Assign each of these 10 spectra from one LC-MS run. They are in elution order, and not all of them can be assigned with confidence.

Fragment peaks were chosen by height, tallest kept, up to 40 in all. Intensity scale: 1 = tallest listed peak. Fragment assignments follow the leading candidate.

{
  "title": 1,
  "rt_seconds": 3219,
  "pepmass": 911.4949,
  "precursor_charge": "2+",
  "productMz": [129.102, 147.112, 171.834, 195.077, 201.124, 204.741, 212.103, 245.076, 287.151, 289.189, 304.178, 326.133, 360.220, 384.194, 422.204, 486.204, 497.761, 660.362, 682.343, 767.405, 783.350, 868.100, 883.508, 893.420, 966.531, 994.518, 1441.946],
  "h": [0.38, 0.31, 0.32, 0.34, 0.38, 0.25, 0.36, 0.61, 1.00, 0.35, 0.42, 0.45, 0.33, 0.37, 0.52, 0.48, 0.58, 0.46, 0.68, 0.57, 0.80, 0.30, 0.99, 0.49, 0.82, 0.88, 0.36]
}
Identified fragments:
mz,ion
147.11,y1
289.19,y3
360.22,y4
660.36,y8
304.18,b2
994.52,b10
497.76,b10^2
682.34,b15^2
767.41,b17^2
129.10,y1-H2O
201.12,y2-NH3
287.15,b2-NH3
Top candidate: FRPIGGGATHPAGSGVAAAK
Confidence: 0.90
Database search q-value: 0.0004; Precursor neutral mass: 1820.975 Da

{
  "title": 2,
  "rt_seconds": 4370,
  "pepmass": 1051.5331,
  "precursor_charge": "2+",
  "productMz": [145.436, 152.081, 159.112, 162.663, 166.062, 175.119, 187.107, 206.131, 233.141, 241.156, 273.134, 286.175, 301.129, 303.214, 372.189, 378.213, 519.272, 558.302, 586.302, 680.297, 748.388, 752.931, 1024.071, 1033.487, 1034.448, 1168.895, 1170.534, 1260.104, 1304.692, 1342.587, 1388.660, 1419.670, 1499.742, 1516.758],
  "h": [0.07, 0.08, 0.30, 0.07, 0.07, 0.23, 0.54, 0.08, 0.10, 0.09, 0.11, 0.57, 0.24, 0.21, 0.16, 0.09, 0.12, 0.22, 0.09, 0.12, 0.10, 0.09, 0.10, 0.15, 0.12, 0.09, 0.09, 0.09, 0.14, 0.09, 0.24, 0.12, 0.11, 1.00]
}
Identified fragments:
mz,ion
303.21,y2
748.39,y7
1304.69,y12
1516.76,y14
187.11,b2
286.18,b3
586.30,b5
558.30,y5-H2O
1499.74,y14-NH3
159.11,a2
273.13,int. YH-CO
301.13,int. YH
Top candidate: SVVYHPDESQLVTAGTDRK
Confidence: 0.90
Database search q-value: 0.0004; Precursor neutral mass: 2101.052 Da

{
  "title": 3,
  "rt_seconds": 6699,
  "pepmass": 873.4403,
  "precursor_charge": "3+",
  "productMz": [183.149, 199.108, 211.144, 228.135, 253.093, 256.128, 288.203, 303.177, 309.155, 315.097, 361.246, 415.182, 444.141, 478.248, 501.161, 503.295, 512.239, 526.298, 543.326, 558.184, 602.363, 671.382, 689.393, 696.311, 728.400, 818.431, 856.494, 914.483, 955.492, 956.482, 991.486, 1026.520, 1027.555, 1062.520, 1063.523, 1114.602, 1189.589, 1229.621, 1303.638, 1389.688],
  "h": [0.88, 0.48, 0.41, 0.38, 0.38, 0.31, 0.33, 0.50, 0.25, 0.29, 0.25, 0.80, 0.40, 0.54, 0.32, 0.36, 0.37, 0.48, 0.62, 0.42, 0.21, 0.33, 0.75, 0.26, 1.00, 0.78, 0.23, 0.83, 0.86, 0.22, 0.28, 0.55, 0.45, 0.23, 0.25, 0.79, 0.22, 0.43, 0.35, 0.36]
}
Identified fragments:
mz,ion
288.20,y2
543.33,y5
671.38,y7
728.40,y8
914.48,y9
1027.56,y10
1114.60,y11
1229.62,y12
211.14,b2
1389.69,b15
526.30,y5-NH3
183.15,a2
228.14,int. VGA
256.13,int. PGT
415.18,int. PTTD
Top candidate: LPPTTDVGAGGTGQHDSLWGGAPGTLR
Confidence: 0.90
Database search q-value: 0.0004; Precursor neutral mass: 2617.299 Da

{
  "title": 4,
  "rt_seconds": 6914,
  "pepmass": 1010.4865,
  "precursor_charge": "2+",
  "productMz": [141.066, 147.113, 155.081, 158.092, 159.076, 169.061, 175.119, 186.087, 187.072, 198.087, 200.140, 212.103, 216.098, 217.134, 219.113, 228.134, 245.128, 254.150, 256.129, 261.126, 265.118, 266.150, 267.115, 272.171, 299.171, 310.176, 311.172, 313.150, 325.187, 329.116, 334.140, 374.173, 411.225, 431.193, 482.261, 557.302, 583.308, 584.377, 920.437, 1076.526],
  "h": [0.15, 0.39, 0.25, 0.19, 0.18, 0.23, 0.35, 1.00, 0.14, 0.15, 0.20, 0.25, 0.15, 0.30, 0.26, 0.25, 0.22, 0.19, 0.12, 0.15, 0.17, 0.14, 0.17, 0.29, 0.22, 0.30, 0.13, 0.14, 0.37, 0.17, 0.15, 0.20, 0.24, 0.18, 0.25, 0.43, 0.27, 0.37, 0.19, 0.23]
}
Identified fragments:
mz,ion
147.11,y1
310.18,y2
411.23,y3
482.26,y4
583.31,y5
920.44,y8
1076.53,y10
186.09,b2
299.17,b3
169.06,b2-NH3
158.09,a2
198.09,int. GTG-H2O
212.10,int. GGP
216.10,int. GTG
313.15,int. TGGP
334.14,int. FEG
374.17,int. PFE
431.19,int. GPFE
Top candidate: ANLGTGGPFEGVSSYTATYK
Confidence: 0.90
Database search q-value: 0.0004; Precursor neutral mass: 2018.958 Da

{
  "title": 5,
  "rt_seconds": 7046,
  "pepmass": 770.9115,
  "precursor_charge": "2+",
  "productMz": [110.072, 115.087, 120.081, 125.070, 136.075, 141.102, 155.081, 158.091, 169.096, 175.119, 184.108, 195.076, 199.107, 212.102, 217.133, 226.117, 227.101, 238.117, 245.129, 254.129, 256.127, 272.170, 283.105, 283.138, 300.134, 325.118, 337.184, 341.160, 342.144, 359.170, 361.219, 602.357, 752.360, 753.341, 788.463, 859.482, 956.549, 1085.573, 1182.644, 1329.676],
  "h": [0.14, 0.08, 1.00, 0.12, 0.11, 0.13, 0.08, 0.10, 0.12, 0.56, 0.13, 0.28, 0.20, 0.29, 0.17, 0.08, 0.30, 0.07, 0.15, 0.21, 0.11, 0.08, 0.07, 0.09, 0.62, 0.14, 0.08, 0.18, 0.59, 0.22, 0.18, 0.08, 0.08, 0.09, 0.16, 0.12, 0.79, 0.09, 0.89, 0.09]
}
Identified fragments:
mz,ion
175.12,y1
602.36,y5
788.46,y7
956.55,y9
1182.64,y11
212.10,b2
359.17,b3
158.09,y1-NH3
195.08,b2-NH3
341.16,b3-H2O
342.14,b3-NH3
184.11,a2
141.10,int. PA-CO
169.10,int. PA
199.11,int. PE-CO
217.13,int. PF-CO
227.10,int. PE
238.12,int. PAS-H2O
245.13,int. PF
256.13,int. PAS
120.08,imm(F)
Top candidate: NPFPEPASVSVQLR
Confidence: 0.90
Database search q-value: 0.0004; Precursor neutral mass: 1539.808 Da

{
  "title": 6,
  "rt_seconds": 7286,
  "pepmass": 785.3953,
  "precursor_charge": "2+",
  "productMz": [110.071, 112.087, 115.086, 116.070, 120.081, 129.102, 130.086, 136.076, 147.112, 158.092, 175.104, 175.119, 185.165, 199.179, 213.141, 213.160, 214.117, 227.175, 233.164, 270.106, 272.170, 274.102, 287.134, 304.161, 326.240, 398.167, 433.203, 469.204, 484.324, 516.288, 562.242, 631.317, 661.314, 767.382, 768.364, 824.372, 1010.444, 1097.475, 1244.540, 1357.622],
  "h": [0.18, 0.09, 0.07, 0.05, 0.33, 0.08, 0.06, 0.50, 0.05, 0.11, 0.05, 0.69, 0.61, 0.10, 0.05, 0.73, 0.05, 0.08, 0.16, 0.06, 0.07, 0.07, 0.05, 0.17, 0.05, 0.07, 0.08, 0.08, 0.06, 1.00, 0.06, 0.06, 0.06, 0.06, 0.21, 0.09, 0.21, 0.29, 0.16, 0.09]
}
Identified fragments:
mz,ion
175.12,y1
304.16,y2
433.20,y3
562.24,y4
661.31,y5
824.37,y6
1010.44,y8
1097.48,y9
1244.54,y10
1357.62,y11
213.16,b2
326.24,b3
158.09,y1-NH3
287.13,y2-NH3
185.17,a2
199.18,int. LL-CO
227.18,int. LL
274.10,int. SGE
112.09,imm(R-NH3)
120.08,imm(F)
136.08,imm(Y)
Top candidate: VLLFSGEYVEEER
Confidence: 0.99
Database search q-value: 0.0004; Precursor neutral mass: 1568.776 Da

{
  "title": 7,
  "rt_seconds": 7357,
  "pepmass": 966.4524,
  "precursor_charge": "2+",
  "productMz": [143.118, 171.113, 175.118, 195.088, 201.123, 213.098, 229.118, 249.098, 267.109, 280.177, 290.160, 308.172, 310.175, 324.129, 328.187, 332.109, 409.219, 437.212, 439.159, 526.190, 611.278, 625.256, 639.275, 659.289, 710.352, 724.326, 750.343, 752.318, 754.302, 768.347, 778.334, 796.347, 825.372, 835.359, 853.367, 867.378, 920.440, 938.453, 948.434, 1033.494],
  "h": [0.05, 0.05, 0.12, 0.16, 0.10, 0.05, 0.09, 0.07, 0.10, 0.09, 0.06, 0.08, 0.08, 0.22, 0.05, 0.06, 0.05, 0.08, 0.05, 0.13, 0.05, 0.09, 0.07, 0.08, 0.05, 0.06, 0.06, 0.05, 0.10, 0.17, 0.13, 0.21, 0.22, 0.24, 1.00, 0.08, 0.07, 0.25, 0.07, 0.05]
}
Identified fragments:
mz,ion
175.12,y1
195.09,b2
308.17,b3
437.21,b4
825.37,b8
938.45,b9
290.16,b3-H2O
920.44,b9-H2O
280.18,a3
409.22,a4
Top candidate: GHLESATELLAAC[+57.0215]M[+15.9949]EQR
Confidence: 0.90
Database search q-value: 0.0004; Precursor neutral mass: 1930.890 Da

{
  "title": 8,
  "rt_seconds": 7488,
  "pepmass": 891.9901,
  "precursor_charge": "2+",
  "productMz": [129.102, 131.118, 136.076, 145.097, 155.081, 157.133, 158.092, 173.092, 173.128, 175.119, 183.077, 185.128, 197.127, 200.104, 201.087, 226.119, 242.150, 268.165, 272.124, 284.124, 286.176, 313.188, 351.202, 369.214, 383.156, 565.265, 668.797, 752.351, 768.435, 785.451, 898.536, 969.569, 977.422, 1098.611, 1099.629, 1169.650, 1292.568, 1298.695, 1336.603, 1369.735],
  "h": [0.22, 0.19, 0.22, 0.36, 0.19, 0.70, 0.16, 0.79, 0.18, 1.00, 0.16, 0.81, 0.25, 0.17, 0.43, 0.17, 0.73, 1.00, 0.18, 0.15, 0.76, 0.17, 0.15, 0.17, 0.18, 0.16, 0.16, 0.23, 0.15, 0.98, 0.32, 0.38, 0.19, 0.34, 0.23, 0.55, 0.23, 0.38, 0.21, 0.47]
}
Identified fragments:
mz,ion
175.12,y1
785.45,y7
898.54,y8
969.57,y9
1098.61,y10
1169.65,y11
1298.70,y12
1369.74,y13
173.09,b2
286.18,b3
158.09,y1-NH3
155.08,b2-H2O
268.17,b3-H2O
145.10,a2
157.13,int. AL-CO
183.08,int. AE-H2O
185.13,int. AL
197.13,int. PV
200.10,int. QA
201.09,int. AE
242.15,int. LQ
272.12,int. AEA
313.19,int. ALQ
369.21,int. PVAT
Top candidate: TALQAEAEALPVATIER
Confidence: 0.99
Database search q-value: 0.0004; Precursor neutral mass: 1781.966 Da

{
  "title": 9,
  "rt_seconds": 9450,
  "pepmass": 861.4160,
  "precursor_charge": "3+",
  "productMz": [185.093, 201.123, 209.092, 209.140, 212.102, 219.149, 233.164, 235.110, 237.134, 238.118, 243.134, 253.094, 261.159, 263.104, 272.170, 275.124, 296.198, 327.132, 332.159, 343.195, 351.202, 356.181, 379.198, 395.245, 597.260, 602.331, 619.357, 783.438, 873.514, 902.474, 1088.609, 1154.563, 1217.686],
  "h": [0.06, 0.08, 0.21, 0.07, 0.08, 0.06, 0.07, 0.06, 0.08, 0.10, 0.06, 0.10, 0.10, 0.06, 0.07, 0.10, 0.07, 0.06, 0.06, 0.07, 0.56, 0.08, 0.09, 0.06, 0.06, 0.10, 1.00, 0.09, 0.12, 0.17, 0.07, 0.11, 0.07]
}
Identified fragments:
mz,ion
619.36,y5
902.47,y8
1154.56,y10
209.09,b2
379.20,b4
602.33,y5-NH3
238.12,a3
351.20,a4
185.09,int. PS
209.14,int. VH-CO
233.16,int. LF-CO
235.11,int. SF
237.13,int. VH
253.09,int. HD
261.16,int. LF
263.10,int. FD
275.12,int. HH
332.16,int. PSF
Top candidate: [-17.0265]-QPGLFDEWVHHVHDAPDPSFIR
Confidence: 0.60
Precursor neutral mass: 2581.226 Da

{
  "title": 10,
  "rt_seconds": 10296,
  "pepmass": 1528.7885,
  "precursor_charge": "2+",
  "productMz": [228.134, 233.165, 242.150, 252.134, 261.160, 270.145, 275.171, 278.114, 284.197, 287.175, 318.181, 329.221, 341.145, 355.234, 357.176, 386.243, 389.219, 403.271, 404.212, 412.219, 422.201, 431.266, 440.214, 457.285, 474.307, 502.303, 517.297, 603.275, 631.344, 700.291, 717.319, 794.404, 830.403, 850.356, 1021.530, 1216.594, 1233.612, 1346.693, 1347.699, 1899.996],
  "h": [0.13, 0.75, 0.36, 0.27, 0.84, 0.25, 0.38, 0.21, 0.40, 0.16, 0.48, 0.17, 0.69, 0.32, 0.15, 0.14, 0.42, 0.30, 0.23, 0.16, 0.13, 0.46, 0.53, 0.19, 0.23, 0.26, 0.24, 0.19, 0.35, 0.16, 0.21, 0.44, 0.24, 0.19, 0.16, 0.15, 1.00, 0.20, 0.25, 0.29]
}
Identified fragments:
mz,ion
275.17,y3
404.21,y4
517.30,y5
631.34,y6
794.40,y7
1021.53,y9
1233.61,y11
1346.69,y12
261.16,b2
431.27,b4
1216.59,y11-NH3
233.17,a2
403.27,a4
228.13,int. QV
242.15,int. GIA
252.13,int. APT-H2O
270.15,int. APT
278.11,int. NY
284.20,int. IGI
318.18,int. FIG
341.15,int. PDQ
355.23,int. IGIA
357.18,int. NLE
440.21,int. PDQV
603.28,int. PDQVY
717.32,int. PDQVYN
1347.70,y12 M+1
Top candidate: IFIGIAPTASTNYDFVIPDQVYNLEGAK
Confidence: 0.90
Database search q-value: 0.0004; Precursor neutral mass: 3055.562 Da

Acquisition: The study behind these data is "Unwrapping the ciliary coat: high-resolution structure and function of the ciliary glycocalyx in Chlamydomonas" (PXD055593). The biological source of the sample is Chlamydomonas reinhardtii. The study characterises the ciliary glycocalyx of Chlamydomonas reinhardtii, whose main component is the mucin-like glycoprotein FMG1B, using cryo-EM, cryo-ET and proteomics, and compares wild type with fmg1b and fmg1a-fmg1b mutants. The runs deposited here are in-source CID LC-MS/MS analyses of isolated cilia from the wild-type strain, used to identify N-glycosites of FMG1B. The sample: strain: M32; genotype: wild type; material: isolated cilia. Digestion enzyme: trypsin. The instrument in this experiment was Q Exactive HF; ions were fragmented by HCD.